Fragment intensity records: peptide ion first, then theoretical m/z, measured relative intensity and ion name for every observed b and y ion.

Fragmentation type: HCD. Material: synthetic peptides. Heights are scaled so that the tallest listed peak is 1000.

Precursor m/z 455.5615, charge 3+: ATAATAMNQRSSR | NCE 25
> 173.09/120 [b2]
> 244.13/20 [b3]
> 315.17/20 [b4]
> 374.20/10 [y6(2+)]
> 439.72/40 [y7(2+)]
> 475.24/110 [y8(2+)]
> 525.76/330 [y9(2+)]
> 552.27/20 [b11(2+)]
> 561.28/440 [y10(2+)]
> 596.80/1000 [y11(2+)]
> 647.32/60 [y12(2+)]

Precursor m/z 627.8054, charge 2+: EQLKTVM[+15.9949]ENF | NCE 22
> 166.09/818 [y1]
> 258.11/927 [b2]
> 280.13/1000 [y2]
> 371.19/382 [b3]
> 409.17/509 [y3]
> 423.72/73 [b7(2+)]
> 488.24/146 [b8(2+)]
> 499.29/73 [b4]
> 545.27/945 [b9(2+)]
> 556.21/582 [y4]
> 600.34/91 [b5]
> 655.28/109 [y5]
> 699.40/327 [b6]
> 756.32/255 [y6]
> 846.44/455 [b7]
> 884.42/709 [y7]
> 975.48/545 [b8]
> 997.50/818 [y8]
> 1089.52/255 [b9]

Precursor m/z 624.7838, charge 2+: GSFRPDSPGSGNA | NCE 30
> 145.06/120 [b2]
> 204.10/210 [y2]
> 261.12/130 [y3]
> 422.70/120 [b8(2+)]
> 448.23/530 [b4]
> 451.21/140 [b9(2+)]
> 494.73/230 [b10(2+)]
> 502.23/420 [y6]
> 523.24/160 [b11(2+)]
> 580.26/100 [b12(2+)]
> 589.26/70 [y7]
> 660.31/430 [b6]
> 747.34/1000 [b7]
> 801.34/100 [y9]
> 901.42/430 [b9]
> 988.45/380 [b10]
> 1045.47/520 [b11]

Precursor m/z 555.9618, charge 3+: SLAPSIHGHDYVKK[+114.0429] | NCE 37
> 201.12/1000 [b2]
> 261.16/550 [y1]
> 272.16/90 [b3]
> 369.21/20 [b4]
> 389.25/580 [y2]
> 452.24/50 [y6(2+)]
> 480.75/50 [y7(2+)]
> 488.32/120 [y3]
> 549.28/280 [y8(2+)]
> 649.34/170 [y10(2+)]
> 651.38/100 [y4]
> 697.86/270 [y11(2+)]
> 733.38/100 [y12(2+)]
> 766.41/100 [y5]
> 903.47/170 [y6]
> 960.49/290 [y7]
> 1097.55/150 [y8]
> 1210.63/20 [y9]
> 1297.66/40 [y10]

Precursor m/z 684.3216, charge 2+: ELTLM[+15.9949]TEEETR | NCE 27
> 175.12/90 [y1]
> 243.13/210 [b2]
> 276.17/190 [y2]
> 344.18/190 [b3]
> 405.21/130 [y3]
> 456.19/150 [y7(2+)]
> 457.27/40 [b4]
> 512.73/190 [y8(2+)]
> 534.25/200 [y4]
> 563.26/270 [y9(2+)]
> 604.30/30 [b5]
> 619.80/20 [y10(2+)]
> 663.29/280 [y5]
> 705.35/10 [b6]
> 764.34/990 [y6]
> 911.38/1000 [y7]
> 1024.46/320 [y8]
> 1125.51/390 [y9]

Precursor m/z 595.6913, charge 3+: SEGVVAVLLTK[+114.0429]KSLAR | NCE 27
> 175.12/20 [y1]
> 217.08/230 [b2]
> 274.10/160 [b3]
> 373.17/110 [b4]
> 446.27/30 [y4]
> 459.28/20 [y7(2+)]
> 472.24/20 [b5]
> 515.82/50 [y8(2+)]
> 572.36/100 [y9(2+)]
> 574.37/30 [y5]
> 621.90/130 [y10(2+)]
> 657.42/400 [y11(2+)]
> 706.95/760 [y12(2+)]
> 756.49/90 [y13(2+)]
> 785.00/1000 [y14(2+)]
> 816.51/20 [y6]
> 849.52/20 [y15(2+)]
> 917.55/40 [y7]
> 1030.64/30 [y8]
> 1143.72/30 [y9]

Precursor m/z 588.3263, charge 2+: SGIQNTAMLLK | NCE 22
> 145.06/30 [b2]
> 147.11/300 [y1]
> 258.14/470 [b3]
> 260.20/250 [y2]
> 373.28/200 [y3]
> 386.20/260 [b4]
> 459.76/560 [y8(2+)]
> 500.25/90 [b5]
> 504.32/160 [y4]
> 516.30/440 [y9(2+)]
> 544.81/60 [y10(2+)]
> 575.36/280 [y5]
> 601.29/70 [b6]
> 672.33/50 [b7]
> 676.41/270 [y6]
> 790.45/890 [y7]
> 803.37/70 [b8]
> 916.46/110 [b9]
> 918.51/1000 [y8]
> 1029.54/130 [b10]
> 1031.59/40 [y9]

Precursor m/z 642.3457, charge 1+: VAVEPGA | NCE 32
> 147.08/130 [y2]
> 171.11/190 [b2]
> 244.13/1000 [y3]
> 270.18/210 [b3]
> 373.17/50 [y4]
> 399.22/110 [b4]

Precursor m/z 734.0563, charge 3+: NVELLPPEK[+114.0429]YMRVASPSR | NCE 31
> 175.12/10 [y1]
> 214.12/120 [b2]
> 343.16/150 [b3]
> 456.25/110 [b4]
> 569.33/20 [b5]
> 654.85/20 [y10(2+)]
> 767.89/50 [y12(2+)]
> 816.42/1000 [y13(2+)]
> 872.96/190 [y14(2+)]
> 929.50/110 [y15(2+)]
> 994.03/190 [y16(2+)]

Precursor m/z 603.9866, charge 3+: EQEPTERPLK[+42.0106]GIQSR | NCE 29
> 258.11/50 [b2]
> 387.15/10 [b3]
> 390.21/20 [y3]
> 470.78/10 [y8(2+)]
> 548.83/70 [y9(2+)]
> 560.32/60 [y5]
> 613.35/70 [y10(2+)]
> 663.88/140 [y11(2+)]
> 712.40/1000 [y12(2+)]
> 730.42/20 [y6]
> 776.93/310 [y13(2+)]
> 940.56/20 [y8]